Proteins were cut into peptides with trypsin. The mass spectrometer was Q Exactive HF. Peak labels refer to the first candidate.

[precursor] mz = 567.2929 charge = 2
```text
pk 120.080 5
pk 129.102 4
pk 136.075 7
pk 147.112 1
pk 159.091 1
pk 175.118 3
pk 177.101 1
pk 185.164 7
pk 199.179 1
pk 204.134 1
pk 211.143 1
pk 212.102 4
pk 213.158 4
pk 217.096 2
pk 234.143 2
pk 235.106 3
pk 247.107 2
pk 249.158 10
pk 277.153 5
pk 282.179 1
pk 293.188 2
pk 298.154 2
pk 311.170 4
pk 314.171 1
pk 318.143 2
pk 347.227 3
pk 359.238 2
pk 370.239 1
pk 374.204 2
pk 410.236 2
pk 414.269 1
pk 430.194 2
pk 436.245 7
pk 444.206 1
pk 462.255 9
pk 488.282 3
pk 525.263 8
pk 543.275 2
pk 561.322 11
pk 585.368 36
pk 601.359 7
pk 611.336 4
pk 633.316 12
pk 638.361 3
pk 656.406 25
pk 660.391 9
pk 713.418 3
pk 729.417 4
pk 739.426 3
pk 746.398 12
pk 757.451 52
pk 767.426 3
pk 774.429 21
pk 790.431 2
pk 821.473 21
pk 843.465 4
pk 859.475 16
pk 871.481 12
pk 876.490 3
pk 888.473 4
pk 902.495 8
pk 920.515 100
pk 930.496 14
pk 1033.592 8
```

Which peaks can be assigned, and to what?
y1 = 147.112 | y2 = 234.143 | y3 = 347.227 | y4 = 462.255 | y5 = 561.322 | y6 = 660.391 | y7 = 774.429 | y8 = 871.481 | y8^2+ = 436.245 | y1-H2O = 129.102 | a2 = 235.106 | imm F = 120.080

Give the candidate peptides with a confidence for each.
#1 FDPNVVDLSK	0.99
Likely also present: VLYTAPTLVR, charge 2, m/z 566.84; its peaks: y1 = 175.118 | b2 = 213.158 | y5 = 585.368 | y6 = 656.406 | y7 = 757.451 | y8 = 920.515 | y9 = 1033.592